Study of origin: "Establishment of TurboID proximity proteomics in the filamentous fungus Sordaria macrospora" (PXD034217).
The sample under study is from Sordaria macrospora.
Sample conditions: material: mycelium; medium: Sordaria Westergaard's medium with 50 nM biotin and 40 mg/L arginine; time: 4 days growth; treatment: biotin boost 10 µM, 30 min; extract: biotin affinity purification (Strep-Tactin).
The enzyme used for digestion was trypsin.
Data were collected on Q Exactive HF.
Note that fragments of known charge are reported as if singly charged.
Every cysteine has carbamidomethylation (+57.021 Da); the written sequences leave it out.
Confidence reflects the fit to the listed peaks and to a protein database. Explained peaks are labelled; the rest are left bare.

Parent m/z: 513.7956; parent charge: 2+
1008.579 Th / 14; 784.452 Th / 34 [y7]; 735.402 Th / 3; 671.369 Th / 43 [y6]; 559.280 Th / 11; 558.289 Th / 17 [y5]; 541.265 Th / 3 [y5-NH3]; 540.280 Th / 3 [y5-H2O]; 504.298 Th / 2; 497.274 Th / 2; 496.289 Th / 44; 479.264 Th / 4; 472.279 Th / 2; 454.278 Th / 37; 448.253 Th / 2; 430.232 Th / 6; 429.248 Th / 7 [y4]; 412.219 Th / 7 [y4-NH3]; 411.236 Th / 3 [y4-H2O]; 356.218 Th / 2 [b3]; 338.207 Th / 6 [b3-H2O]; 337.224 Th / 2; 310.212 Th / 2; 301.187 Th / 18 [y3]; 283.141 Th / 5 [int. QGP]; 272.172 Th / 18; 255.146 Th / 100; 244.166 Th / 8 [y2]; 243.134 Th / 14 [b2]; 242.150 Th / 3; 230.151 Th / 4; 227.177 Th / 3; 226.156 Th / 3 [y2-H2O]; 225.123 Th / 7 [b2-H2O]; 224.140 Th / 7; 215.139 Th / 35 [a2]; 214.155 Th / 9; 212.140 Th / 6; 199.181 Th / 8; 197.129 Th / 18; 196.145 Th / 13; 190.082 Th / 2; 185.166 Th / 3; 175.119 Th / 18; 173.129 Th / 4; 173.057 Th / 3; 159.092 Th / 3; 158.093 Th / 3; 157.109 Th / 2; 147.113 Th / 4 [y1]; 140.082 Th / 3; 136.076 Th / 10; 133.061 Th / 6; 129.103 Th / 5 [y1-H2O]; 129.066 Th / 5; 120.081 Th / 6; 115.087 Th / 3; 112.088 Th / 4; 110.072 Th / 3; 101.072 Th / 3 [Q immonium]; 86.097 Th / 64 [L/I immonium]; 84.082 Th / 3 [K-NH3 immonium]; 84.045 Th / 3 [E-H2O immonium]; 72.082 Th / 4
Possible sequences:
1. Q[Deamidated]IILEQGPK, 98%
Mods: deamidation on Q1
Precursor error: +0.9 ppm
Share of listed intensity explained: 43%
Bonds covered: 7 of 8
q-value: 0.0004
Source protein: Pyruvate carboxylase (SMACR_05967, A0A8S8ZUM7)
Residues: 516-524
Order not shown by the fragments: Q1-I2